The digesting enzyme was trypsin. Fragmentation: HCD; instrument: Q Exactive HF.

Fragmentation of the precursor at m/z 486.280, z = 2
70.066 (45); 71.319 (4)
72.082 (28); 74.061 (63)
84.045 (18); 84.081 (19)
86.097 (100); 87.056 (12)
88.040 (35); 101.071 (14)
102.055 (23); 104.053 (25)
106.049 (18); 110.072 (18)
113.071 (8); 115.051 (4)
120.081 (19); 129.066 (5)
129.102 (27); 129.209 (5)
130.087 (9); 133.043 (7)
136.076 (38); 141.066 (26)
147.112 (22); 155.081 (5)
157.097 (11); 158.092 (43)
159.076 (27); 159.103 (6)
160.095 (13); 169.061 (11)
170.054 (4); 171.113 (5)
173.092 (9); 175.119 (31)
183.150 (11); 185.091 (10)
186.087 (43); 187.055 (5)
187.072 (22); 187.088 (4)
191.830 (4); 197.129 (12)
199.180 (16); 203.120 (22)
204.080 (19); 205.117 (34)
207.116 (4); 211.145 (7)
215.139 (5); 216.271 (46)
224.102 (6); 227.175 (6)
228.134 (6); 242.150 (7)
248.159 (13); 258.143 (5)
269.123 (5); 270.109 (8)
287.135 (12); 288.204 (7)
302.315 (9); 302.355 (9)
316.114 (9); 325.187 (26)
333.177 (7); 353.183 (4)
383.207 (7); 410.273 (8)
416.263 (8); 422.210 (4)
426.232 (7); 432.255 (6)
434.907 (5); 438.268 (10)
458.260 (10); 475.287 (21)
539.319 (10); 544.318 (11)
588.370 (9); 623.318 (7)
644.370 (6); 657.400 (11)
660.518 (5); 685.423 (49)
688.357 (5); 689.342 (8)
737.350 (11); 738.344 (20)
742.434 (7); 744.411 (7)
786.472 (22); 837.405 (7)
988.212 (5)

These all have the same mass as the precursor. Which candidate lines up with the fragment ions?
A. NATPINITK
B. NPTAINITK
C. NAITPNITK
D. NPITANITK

Option A.

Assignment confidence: confident, 99%
Matched peaks:
147.11 y1
248.16 y2
475.29 y4
588.37 y5
685.42 y6
786.47 y7
186.09 b2
287.14 b3
129.10 y1-H2O
130.09 y1-NH3
458.26 y4-NH3
169.06 b2-NH3
269.12 b3-H2O
270.11 b3-NH3
87.06 a1
158.09 a2
325.19 int PIN
426.23 int TPIN
438.27 int PINI
539.32 int PINIT
70.07 Imm-P
74.06 Imm-T
84.08 Imm-K-NH3
86.10 Imm-L/I